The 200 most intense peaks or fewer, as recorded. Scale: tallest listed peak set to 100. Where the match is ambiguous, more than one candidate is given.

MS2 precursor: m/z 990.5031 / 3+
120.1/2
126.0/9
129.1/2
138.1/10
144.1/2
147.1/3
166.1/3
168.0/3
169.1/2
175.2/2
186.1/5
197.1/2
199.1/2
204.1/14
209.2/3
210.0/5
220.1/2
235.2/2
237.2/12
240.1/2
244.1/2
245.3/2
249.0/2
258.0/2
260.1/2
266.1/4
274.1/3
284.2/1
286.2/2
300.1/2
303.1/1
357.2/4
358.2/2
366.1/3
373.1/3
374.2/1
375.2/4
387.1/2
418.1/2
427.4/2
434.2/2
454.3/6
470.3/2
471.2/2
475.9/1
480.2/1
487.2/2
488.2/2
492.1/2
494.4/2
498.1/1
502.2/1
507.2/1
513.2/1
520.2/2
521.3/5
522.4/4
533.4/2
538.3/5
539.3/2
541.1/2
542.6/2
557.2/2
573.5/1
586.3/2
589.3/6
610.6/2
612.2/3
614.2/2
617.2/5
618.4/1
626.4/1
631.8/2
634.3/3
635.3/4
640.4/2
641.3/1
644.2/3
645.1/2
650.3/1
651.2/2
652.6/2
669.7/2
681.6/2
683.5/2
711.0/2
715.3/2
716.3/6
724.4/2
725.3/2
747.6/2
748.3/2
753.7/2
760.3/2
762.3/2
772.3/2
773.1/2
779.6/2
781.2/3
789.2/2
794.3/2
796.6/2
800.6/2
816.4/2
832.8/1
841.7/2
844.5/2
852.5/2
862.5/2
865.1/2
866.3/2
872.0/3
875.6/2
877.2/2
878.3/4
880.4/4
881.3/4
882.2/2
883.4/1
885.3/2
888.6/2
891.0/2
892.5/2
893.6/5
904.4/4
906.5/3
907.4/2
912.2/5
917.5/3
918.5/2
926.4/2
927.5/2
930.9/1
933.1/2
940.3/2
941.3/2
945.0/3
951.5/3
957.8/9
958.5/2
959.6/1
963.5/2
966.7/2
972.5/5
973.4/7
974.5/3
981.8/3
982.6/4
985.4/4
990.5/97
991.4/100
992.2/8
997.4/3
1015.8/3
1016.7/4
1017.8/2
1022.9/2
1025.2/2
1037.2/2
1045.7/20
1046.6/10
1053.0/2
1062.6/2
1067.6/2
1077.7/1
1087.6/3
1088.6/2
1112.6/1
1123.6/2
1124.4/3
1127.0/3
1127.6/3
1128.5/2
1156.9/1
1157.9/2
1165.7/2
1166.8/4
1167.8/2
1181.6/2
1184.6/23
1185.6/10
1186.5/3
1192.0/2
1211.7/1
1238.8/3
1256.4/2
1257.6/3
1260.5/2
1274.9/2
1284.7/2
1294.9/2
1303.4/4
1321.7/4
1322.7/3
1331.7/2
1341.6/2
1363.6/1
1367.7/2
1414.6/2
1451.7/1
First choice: VHKEDDGVPVICQVEHPAVTGNLQTQR
Reliability: 99%
Formula: C126H205N39O42S; Monoisotopic mass: 2968.4825 Da; Protein: Cell adhesion molecule 1 (CADM1, Q9BY67); Measured neutral mass: 2968.487 Da; Stretches of unproven order: V10-I11, C12-Q13, G21-T25
Interpreted peaks: y1 = 175.2, a2 = 209.2, b2 = 237.2, y2 = 303.1, b4 = 494.4, b13++ = 711.0, b6 = 724.4, b14++ = 760.3, b7 = 781.2, y7 = 816.4, b8 = 880.4, y16++ = 891.0, b16++ = 893.6, y8 = 917.5, y8 13C = 918.5, y26+++ = 957.8, y18++ = 997.4, y9 = 1016.7, y9 13C = 1017.8, y19++ = 1045.7, b20++ = 1077.7, y10 = 1087.6, y10 13C = 1088.6, y21++ = 1123.6, y11 = 1184.6, y11 13C = 1185.6, y23++ = 1238.8, y24++ = 1303.4, y12 = 1321.7, y12 13C = 1322.7

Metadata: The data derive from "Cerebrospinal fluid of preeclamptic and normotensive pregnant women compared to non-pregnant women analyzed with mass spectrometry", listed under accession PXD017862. Source species: Homo sapiens. Recorded for this sample: material: cerebrospinal fluid; clinical group: non-pregnant. Digestion: trypsin. Spectra were recorded on Orbitrap Fusion Lumos using HCD fragmentation. Low-resolution MS/MS; allow 0.5 m/z on fragment masses.